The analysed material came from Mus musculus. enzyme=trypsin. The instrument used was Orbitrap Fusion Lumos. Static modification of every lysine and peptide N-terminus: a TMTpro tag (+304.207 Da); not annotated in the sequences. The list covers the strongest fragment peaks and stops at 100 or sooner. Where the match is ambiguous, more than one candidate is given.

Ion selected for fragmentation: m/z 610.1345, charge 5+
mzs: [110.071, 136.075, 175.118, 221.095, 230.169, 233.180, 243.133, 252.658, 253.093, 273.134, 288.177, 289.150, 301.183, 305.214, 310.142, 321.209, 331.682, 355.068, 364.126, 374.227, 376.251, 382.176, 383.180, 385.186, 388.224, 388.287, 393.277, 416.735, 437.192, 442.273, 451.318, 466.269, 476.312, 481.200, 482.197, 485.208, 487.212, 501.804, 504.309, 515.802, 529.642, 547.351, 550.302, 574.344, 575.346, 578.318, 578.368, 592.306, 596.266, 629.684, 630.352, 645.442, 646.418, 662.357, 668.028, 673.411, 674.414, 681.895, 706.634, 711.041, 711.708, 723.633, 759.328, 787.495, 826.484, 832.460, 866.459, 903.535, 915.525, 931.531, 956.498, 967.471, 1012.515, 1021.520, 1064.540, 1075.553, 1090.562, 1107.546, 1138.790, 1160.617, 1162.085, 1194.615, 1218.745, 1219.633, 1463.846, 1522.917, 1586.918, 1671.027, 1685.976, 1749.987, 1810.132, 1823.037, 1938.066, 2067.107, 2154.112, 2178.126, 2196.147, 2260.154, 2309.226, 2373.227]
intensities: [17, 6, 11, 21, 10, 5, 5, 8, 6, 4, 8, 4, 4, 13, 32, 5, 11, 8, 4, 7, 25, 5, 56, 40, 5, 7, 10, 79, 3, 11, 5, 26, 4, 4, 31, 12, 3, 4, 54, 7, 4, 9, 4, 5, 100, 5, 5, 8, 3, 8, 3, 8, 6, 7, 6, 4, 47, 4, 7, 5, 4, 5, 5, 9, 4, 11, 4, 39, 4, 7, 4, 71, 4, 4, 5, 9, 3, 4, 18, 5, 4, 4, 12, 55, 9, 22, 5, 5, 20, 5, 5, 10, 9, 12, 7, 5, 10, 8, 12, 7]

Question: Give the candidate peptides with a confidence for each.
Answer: AQAVLEEDHYGM(ox)EDVKKR
Conf.: 0.99

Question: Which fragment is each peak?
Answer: y1 = 175.118 | y4 = 1138.790 | y8 = 1586.918 | y8+++ = 529.642 | y9 = 1749.987 | y10+++ = 629.684 | y11+++ = 668.028 | y12+++ = 711.041 | y13 = 2260.154 | y14 = 2373.227 | b1 = 376.251 | b2 = 504.309 | b3 = 575.346 | b4 = 674.414 | b5 = 787.495 | b8 = 1160.617 | y8-CH4SO = 1522.917 | y9-CH4SO = 1685.976 | y10-CH4SO = 1823.037 | y11-CH4SO = 1938.066 | y12-CH4SO = 2067.107 | y13-CH4SO = 2196.147 | y14-CH4SO = 2309.226 | a2 = 476.312 | a3 = 547.351 | a4 = 646.418 | immonium H = 110.071 | immonium Y = 136.075 | whole tag = 305.214

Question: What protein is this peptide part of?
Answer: Lon protease homolog, mitochondrial (Lonp1, Q8CGK3), residues 472 to 489.

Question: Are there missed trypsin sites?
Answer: 2, C-terminal to K16 and K17.